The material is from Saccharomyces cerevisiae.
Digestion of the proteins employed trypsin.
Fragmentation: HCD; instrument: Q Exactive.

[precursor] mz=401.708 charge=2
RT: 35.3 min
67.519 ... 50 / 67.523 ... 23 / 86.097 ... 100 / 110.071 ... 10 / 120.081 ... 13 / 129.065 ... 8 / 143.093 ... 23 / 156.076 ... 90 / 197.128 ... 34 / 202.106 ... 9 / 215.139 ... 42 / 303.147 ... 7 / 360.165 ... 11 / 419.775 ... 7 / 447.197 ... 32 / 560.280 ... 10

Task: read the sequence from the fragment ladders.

The precursor's neutral mass is 801.401 Da, given m/z 401.708 and charge 2+.

Reading from the C-terminal end, the y series starts at water plus a proton (19.018):
y1 156.076: +137.058 = H
y2 303.147: +147.071 = F
y3 360.165: +57.018 = G
y4 447.197: +87.032 = S
y5 560.280: +113.083 = L/I
Subtracting the last y ion from MH+: 242.13 = a gap that could be E + L/I, or K + N

From these steps alone: <gap 242.13>LSGFH. Each L may be isoleucine.

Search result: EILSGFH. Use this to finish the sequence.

EI accounts for the 242.13 gap (calc. 242.127).
Peptide mass: 801.402 Da (calculated).

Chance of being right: 99%
Annotated peaks: 86.097 [imm(L/I)], 156.076 [y1], 215.139 [a2], 447.197 [y4], 120.081 [imm(F)], 360.165 [y3], 560.280 [y5], 110.071 [imm(H)], 303.147 [y2]